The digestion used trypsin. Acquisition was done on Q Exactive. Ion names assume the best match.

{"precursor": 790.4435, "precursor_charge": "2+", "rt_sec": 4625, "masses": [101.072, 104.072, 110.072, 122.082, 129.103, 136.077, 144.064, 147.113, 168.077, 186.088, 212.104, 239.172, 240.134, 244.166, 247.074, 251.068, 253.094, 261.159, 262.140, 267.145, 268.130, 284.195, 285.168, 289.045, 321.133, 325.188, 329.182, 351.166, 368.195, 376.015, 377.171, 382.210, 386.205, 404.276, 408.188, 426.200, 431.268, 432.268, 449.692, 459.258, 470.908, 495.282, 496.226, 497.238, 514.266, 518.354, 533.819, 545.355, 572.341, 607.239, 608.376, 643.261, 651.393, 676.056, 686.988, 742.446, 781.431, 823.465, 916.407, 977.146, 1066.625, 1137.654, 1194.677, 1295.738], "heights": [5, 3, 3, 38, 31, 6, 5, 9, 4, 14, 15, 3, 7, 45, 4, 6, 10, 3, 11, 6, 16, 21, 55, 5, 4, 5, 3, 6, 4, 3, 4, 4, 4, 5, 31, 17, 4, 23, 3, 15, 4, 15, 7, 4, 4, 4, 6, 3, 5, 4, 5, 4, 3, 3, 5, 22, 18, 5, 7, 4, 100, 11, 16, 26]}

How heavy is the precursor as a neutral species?
1578.872 Da. Working: subtract the proton mass 1.00728 from the m/z, then multiply by 2.

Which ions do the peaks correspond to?
101.072 = a1 | 129.103 = y1-H2O | 147.113 = y1 | 168.077 = b2-H2O | 186.088 = b2 | 212.104 = int(PN) | 244.166 = y2 | 267.145 = b3-H2O | 268.130 = b3-NH3 | 284.195 = int(IGL) | 325.188 = int(PNI) | 329.182 = int(ISQ) | 368.195 = b4-H2O | 382.210 = int(PNIG) | 386.205 = b4 | 426.200 = b5-NH3 | 459.258 = y4 | 497.238 = b6-NH3 | 514.266 = b6 | 533.819 = y10^2+ | 572.341 = y5 | 608.376 = int(PNIGLI) | 742.446 = y7 | 781.431 = prec-H2O^2+ | 1066.625 = y10 | 1137.654 = y11 | 1194.677 = y12 | 1295.738 = y13

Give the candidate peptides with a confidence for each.
QGVTGAPNIGLISQPK
Est. probability: 0.99

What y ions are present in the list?
y1, y2, y4, y5, y7, y10, y11, y12 and y13.

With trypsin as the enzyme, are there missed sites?
No, none.

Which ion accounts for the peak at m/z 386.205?
That peak, m/z 386.205, is b4: the first 4 residues (QGVT), charge 1+.

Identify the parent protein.
Sm protein B (GSPATT00037295001, A0CCJ3), residues 103 to 118.